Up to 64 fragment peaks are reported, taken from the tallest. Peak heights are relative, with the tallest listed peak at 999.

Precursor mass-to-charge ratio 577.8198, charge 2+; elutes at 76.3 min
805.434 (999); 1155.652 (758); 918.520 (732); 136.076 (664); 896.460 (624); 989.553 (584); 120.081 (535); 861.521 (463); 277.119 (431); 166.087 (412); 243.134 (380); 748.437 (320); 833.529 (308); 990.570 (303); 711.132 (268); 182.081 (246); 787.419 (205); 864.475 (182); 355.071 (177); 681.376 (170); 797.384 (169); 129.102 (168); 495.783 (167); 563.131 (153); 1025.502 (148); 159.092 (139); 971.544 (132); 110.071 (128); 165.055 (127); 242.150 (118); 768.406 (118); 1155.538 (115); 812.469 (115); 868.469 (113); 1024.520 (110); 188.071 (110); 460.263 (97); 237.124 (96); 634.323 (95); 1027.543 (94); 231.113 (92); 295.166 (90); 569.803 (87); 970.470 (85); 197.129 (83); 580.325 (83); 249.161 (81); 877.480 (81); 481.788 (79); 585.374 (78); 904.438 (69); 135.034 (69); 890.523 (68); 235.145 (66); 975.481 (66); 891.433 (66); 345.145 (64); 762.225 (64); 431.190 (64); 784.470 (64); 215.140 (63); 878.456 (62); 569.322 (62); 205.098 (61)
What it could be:
1. HTRPVVDLAF, 0.90
Modifications: none
Monoisotopic mass: 1153.6244 Da
Explained intensity: 30%
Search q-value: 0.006
From protein: Serine-threonine kinase receptor-associated protein (STRAP, Q9Y3F4)
Organism: Homo sapiens
Residues whose order the peaks leave open: H1-D7
Assigned peaks: Imm-H (110.071), Imm-F (120.081), y1 (166.087), y2 (237.124), b7-H2O (787.419), b7 (805.434), a8 (890.523), b8 (918.520), b9-H2O (971.544), b9 (989.553)
Probably mixed in: YRFLTSQQL, 2+, precursor 578.31. Ions: b4 (580.325), b5 (681.376), b6 (768.406), b7 (896.460), b8 (1024.520)

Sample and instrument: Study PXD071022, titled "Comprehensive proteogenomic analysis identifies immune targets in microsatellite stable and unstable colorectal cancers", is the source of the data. The sample was obtained from Homo sapiens. Recorded for this sample: material: primary tumor tissue (colon); clinical group: colorectal adenocarcinoma; extract: HLA class I peptides (W6/32 immunoprecipitation). The spectra come from peptides that were not subjected to protease digestion. Run on Orbitrap Ascend.